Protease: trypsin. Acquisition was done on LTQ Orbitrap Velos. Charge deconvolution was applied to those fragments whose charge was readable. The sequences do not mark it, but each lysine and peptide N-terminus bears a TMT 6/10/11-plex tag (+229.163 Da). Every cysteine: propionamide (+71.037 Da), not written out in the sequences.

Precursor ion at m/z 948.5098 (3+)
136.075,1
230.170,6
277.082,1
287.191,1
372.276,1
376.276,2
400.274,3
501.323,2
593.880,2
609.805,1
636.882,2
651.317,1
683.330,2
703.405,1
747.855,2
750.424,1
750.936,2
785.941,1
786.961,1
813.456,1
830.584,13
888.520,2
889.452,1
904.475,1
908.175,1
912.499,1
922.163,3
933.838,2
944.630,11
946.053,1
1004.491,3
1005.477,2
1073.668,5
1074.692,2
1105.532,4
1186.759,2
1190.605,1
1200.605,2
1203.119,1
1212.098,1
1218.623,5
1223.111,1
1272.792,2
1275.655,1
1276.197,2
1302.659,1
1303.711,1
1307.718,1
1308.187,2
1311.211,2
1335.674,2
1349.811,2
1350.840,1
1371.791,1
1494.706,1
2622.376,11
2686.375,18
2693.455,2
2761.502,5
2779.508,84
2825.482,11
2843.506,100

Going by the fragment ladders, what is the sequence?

Precursor at m/z 948.5098 and 3+, hence neutral mass 2842.508 Da.

With water plus a proton (19.018) as the starting point, the y ladder from the C-terminus reads:
y1 376.276: +357.258 = K(+229.16)
y3 830.584: +454.308 = a gap that may be K(+229.16) + P (this step gives no order)
y4 944.630: +114.046 = N
y5 1073.668: +129.038 = E
y6 1186.759: +113.091 = L/I
y7 1349.811: +163.052 = Y
From the final y ion to the full peptide (MH+): 1493.70 = an unresolved gap

Here is the b series, read from the N-terminus and starting from a proton (1.007):
b1 287.191: +286.184 = G with the terminal +229.16
b2 400.274: +113.083 = L/I
b3 501.323: +101.049 = T
b ion 703.405: +202.082 = a gap that may be A + M, or T + T (this step gives no order)
b ion 889.452: +186.047 = a gap that may be A + D, or E + G (this step gives no order)
b ion 1004.491: +115.039 = D
b ion 1105.532: +101.041 = T
b ion 1218.623: +113.091 = L/I
b ion 1494.706: +276.083 = a gap that may be E + M(+15.99) (this step gives no order)

The steps fix GLT<gap 202.082><gap 186.047>DTL<gap 276.083>YLEN<gap 454.308>K, where a mass stands for residues that they leave open. Any L could be I.

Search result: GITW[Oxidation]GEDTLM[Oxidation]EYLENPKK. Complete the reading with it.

W[Oxidation] weighs 202.074, for the gap of 202.082.
GE weighs 186.064, for the gap of 186.047.
M[Oxidation]E weighs 276.078, for the gap of 276.083.
PK[TMT6plex] weighs 454.311, for the gap of 454.308.
The peptide's calculated mass is 2842.503 Da.

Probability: 90%
Fragment matches: y1 at 376.276, y3 at 830.584, y4 at 944.630, y5 at 1073.668, y6 at 1186.759, y6²⁺ at 593.880, y7 at 1349.811, y9²⁺ at 813.456, b1 at 287.191, b2 at 400.274, b3 at 501.323, b4 at 703.405, b6 at 889.452, b7 at 1004.491, b8 at 1105.532, b9 at 1218.623, b11 at 1494.706, b9-H2O at 1200.605, a2 at 372.276, parent at 2843.506, immonium Y at 136.075, whole tag at 230.170